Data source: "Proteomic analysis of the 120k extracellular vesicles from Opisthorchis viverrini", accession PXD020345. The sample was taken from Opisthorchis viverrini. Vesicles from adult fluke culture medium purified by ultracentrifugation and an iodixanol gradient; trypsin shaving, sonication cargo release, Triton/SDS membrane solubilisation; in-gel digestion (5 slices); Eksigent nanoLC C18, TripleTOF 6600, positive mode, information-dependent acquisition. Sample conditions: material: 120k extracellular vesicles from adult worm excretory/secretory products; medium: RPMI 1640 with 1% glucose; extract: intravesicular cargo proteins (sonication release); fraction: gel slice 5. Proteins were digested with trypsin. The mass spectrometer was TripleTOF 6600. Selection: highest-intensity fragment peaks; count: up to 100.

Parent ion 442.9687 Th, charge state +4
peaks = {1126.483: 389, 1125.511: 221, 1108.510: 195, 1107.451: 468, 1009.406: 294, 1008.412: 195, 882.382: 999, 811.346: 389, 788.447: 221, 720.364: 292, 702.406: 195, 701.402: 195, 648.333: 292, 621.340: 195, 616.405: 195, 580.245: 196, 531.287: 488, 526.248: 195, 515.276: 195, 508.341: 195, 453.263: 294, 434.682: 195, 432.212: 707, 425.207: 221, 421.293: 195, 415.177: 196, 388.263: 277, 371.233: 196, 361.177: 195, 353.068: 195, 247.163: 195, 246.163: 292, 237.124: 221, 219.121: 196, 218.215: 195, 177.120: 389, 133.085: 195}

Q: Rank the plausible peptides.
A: VDDHIAC(+57.02)AVSGLVADAR
Posterior probability: 99%

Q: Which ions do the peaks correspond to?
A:
mz,ion
246.163,y2
361.177,y3
415.177,y4-NH3
432.212,y4
531.287,y5
701.402,y7
720.364,y14^2
788.447,y8
811.346,b7
882.382,b8
1107.451,b11-H2O
1125.511,b11

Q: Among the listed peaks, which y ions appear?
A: y2, y3, y4, y5, y7, y8 and y14.

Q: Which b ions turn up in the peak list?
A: b7, b8 and b11.